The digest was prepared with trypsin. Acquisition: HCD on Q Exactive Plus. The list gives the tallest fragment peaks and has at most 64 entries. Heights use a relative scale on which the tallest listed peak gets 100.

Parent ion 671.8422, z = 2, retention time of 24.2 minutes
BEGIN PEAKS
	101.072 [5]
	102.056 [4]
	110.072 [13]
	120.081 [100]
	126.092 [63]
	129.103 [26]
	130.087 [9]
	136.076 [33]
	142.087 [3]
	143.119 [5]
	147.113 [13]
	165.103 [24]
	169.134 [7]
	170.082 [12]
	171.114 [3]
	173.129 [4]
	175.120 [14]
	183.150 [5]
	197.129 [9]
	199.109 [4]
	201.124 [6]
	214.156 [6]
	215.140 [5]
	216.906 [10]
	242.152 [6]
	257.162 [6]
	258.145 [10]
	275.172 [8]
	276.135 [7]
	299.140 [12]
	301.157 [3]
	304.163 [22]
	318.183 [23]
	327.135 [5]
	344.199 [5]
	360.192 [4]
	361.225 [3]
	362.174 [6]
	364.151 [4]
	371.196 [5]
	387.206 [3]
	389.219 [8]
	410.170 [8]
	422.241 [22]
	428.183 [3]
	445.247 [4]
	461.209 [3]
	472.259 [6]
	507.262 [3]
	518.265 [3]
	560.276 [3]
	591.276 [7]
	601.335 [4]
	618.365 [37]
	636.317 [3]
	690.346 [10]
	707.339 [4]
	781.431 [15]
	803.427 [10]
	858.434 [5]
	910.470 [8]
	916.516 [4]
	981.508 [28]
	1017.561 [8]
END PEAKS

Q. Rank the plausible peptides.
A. FK[+86.0004]AEYPVFQK (99%)

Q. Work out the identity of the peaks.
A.
- 101.072: imm Q
- 102.056: imm E
- 120.081: imm F
- 129.103: y1-H2O+
- 130.087: y1-NH3+
- 136.076: imm Y
- 147.113: y1+
- 169.134: int(PV-CO)
- 197.129: int(PV)
- 257.162: y2-H2O+
- 258.145: y2-NH3+
- 275.172: y2+
- 276.135: int(FQ)
- 344.199: int(PVF)
- 360.192: int(YPV)
- 362.174: b2+
- 364.151: int(AEY)
- 422.241: y3+
- 461.209: int(AEYP)
- 472.259: int(PVFQ)
- 507.262: int(YPVF)
- 601.335: y5-NH3+
- 618.365: y5+
- 781.431: y6+
- 910.470: y7+
- 981.508: y8+